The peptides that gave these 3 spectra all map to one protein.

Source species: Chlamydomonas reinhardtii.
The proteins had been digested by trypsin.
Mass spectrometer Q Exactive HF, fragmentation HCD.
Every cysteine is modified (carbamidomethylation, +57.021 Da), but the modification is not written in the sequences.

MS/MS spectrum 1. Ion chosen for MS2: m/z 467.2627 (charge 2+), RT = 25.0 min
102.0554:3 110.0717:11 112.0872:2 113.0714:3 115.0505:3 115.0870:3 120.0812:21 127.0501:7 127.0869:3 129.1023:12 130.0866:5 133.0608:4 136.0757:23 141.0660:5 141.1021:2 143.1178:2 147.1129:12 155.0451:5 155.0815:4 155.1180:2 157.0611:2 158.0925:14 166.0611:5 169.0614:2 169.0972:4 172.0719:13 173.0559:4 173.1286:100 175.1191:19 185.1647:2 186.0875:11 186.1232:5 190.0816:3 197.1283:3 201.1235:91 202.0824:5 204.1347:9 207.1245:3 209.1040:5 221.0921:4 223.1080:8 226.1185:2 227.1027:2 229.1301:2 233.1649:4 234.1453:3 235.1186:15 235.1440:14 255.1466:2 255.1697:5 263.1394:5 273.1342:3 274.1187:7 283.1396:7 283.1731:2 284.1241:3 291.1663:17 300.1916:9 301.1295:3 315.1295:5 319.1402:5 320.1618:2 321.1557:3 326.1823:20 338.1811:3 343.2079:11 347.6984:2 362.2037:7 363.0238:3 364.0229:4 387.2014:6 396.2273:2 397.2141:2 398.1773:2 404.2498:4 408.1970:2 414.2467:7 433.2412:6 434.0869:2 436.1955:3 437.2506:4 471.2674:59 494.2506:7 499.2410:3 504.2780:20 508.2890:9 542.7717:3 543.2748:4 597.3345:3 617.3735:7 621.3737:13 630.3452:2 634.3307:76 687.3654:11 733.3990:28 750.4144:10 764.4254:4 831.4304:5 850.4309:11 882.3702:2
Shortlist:
1. SLVYGAPAR (secure, 99%)
Identified fragments: 112.09 imm(R-NH3), 136.08 imm(Y), 141.10 AP-CO internal, 158.09 y(1)-NH3, 169.10 AP internal, 173.13 a(2), 175.12 y(1), 201.12 b(2), 221.09 YG internal, 226.12 GAP internal, 229.13 y(2)-NH3, 235.14 VY-CO internal, 263.14 VY internal, 300.19 b(3), 320.16 VYG internal, 326.18 y(3)-NH3, 343.21 y(3), 414.25 y(4), 433.24 LVYG internal, 471.27 y(5), 634.33 y(6), 733.40 y(7)
Further peaks fit a co-eluting peptide: LSNPHYGPEISGK (3+), giving 147.11 y(1), 204.13 y(2), 291.17 y(3), 404.25 y(4), 630.35 y(6), 687.37 y(7), 850.43 y(8)

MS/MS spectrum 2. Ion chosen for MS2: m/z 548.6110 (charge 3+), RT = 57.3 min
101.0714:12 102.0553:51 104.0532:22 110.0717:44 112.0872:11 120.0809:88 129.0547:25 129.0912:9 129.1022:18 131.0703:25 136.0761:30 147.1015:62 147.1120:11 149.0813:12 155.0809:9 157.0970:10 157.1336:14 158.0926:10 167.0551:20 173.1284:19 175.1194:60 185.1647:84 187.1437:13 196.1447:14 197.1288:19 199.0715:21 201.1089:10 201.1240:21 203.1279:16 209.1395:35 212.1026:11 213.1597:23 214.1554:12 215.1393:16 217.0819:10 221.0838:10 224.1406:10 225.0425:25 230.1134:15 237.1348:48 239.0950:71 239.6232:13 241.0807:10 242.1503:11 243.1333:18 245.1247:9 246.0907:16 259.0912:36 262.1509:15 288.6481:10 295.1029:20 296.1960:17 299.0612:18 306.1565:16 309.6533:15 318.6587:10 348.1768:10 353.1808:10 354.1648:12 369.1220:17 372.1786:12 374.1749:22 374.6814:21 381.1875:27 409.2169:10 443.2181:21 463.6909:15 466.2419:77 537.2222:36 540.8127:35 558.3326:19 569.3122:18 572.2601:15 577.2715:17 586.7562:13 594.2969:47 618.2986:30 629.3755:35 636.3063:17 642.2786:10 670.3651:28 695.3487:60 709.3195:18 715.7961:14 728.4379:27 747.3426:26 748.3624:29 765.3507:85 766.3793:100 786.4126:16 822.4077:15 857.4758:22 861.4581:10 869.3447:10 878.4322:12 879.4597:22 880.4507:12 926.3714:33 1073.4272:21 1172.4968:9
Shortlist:
1. HVSGPASELATQGFSR (secure, 99%)
Identified fragments: 101.07 imm(Q), 102.06 imm(E), 110.07 imm(H), 112.09 imm(R-NH3), 120.08 imm(F), 155.08 GP internal, 158.09 y(1)-NH3, 175.12 y(1), 199.07 SE-H2O internal, 209.14 a(2), 212.10 TQ-H2O internal, 215.14 EL-CO internal, 217.08 SE internal, 230.11 TQ internal, 237.13 b(2), 239.62 b(5)++, 243.13 EL internal, 245.12 y(2)-NH3, 262.15 y(2), 288.65 y(5)-H2O++, 306.16 b(3)-H2O, 309.65 b(7)-H2O++, 318.66 b(7)++, 348.18 y(6)++, 374.17 b(8)-H2O++, 381.19 b(4), 409.22 y(3), 466.24 y(4), 577.27 y(5)-NH3, 594.30 y(5), 618.30 b(13)++, 636.31 b(7), 695.35 y(6), 747.34 b(8)-H2O, 748.36 y(7)-H2O, 765.35 b(8), 766.38 y(7), 822.41 precursor++, 861.46 y(8)-H2O, 878.43 b(9), 879.46 y(8)
Further peaks fit a co-eluting peptide: VLEEVFGCHEHMR (3+), giving 213.16 b(2), 443.22 y(3), 572.26 y(4), 709.32 y(5), 869.34 y(6), 926.37 y(7)

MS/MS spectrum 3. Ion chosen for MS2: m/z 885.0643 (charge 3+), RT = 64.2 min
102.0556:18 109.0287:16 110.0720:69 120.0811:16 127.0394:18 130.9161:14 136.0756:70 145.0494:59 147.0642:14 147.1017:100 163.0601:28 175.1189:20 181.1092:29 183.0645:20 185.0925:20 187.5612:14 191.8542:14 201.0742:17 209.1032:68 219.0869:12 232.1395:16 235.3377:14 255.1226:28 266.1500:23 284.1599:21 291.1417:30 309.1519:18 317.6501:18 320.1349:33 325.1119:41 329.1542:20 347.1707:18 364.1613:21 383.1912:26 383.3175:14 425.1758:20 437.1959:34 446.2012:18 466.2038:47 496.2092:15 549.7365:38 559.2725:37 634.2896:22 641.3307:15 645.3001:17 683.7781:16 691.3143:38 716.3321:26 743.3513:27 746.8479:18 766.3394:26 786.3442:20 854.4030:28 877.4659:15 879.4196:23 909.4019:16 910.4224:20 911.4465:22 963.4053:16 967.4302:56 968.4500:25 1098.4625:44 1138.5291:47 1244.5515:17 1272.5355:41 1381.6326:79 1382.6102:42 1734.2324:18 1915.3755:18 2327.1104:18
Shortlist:
1. HAEQPASTSYAEPSVMGGHASYYGR (secure, 99%)
Identified fragments: 102.06 imm(E), 110.07 imm(H), 136.08 imm(Y), 175.12 y(1), 181.11 a(2), 185.09 PS internal, 209.10 b(2), 232.14 y(2), 266.15 PSV-H2O internal, 284.16 PSV internal, 317.65 b(6)++, 320.13 b(3)-H2O, 446.20 b(9)-H2O++, 466.20 b(4), 549.74 y(10)++, 634.29 b(6), 645.30 y(5), 691.31 y(13)++, 716.33 y(6), 746.85 y(14)-H2O++, 909.40 b(9), 910.42 y(8), 967.43 y(9), 1098.46 y(10), 1244.55 a(12), 1272.54 b(12), 1381.63 y(13)

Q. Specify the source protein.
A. Uncharacterized protein (CHLRE_12g511750v5, A8IKV8).

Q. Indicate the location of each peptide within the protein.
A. HVSGPASELATQGFSR (43-58), HAEQPASTSYAEPSVMGGHASYYGR (73-97), SLVYGAPAR (212-220).

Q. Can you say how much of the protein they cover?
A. 50 of 287 amino acid residues (17%).